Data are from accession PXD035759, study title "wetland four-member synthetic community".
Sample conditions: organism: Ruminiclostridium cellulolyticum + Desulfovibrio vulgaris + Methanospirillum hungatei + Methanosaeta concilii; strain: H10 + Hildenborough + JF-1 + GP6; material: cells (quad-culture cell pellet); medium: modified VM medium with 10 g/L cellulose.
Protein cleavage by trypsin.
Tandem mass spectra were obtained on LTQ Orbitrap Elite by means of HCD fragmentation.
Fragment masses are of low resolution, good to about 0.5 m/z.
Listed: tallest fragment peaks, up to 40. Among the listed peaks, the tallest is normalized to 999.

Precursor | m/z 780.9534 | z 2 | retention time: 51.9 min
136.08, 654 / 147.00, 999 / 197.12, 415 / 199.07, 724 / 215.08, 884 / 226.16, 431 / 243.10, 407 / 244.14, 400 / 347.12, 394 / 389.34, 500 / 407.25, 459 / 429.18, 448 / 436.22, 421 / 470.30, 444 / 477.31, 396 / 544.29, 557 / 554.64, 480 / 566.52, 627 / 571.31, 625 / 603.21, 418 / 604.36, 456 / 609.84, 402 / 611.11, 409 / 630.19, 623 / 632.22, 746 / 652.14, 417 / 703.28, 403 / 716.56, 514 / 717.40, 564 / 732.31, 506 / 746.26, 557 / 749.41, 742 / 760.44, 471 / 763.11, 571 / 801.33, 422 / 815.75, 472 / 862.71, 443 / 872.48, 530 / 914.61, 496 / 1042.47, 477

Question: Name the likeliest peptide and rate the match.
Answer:
* KNYIIILAEGVAEK [very high]

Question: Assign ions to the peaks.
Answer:
| m/z | ion |
|---|---|
| 147.00 | y1 |
| 347.12 | y3 |
| 703.28 | y7 |
| 1042.47 | y10 |
| 243.10 | b2 |
| 215.08 | a2 |
| 632.22 | y6 or b5 |
| 136.08 | immonium Y |

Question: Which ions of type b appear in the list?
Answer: b2.

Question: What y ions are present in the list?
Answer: y1, y3, y7 and y10.